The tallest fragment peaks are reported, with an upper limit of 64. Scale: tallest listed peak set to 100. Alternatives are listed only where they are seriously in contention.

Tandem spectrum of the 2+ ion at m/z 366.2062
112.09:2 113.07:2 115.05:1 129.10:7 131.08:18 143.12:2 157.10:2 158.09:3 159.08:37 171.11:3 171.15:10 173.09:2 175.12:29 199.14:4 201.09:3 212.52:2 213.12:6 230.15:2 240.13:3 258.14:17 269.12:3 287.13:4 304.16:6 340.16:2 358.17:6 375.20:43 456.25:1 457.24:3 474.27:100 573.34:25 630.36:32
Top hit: TGVVAER, probability 99%
Modified residues: none | Calculated mass: 730.3974 Da | Share of listed intensity explained: 95% | Bonds covered: 6 of 6 | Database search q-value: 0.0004 | From protein: NADH dehydrogenase (ahpF, P42974) | Position in protein: 234-240 | Species: Bacillus subtilis | Order not fixed by the main ion series: none
Fragment annotation: 112.09 is immonium R-NH3, 129.10 is int. GV-CO, 131.08 is a2+, 143.12 is int. VA-CO, 157.10 is int. GV, 158.09 is y1-NH3+, 159.08 is b2+, 171.11 is int. VA, 171.15 is int. VV-CO, 173.09 is int. AE-CO, 175.12 is y1+, 199.14 is int. VV, 201.09 is int. AE, 230.15 is a3+, 240.13 is b3-H2O+, 258.14 is b3+, 287.13 is y2-NH3+, 304.16 is y2+, 358.17 is y3-NH3+, 375.20 is y3+, 456.25 is y4-H2O+, 457.24 is y4-NH3+, 474.27 is y4+, 573.34 is y5+, 630.36 is y6+

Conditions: Source species: Bacillus subtilis subsp. subtilis str. 168. Sample conditions: strain: 168. For digestion, trypsin was used. The mass spectrometer used for acquisition was Q Exactive.